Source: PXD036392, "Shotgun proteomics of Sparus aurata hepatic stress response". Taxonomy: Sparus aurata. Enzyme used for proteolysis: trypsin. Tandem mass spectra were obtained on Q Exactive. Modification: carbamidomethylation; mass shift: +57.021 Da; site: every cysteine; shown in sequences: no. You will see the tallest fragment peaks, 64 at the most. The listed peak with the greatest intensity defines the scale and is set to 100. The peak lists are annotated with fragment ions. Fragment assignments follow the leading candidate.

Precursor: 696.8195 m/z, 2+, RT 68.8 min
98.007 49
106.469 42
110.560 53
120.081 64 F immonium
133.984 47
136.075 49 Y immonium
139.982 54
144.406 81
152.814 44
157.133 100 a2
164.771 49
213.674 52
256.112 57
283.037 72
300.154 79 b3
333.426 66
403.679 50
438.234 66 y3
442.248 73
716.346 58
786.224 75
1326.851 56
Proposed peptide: LADFSYEEYQK
Est. probability: 0.60
Neutral mass: 1391.624 Da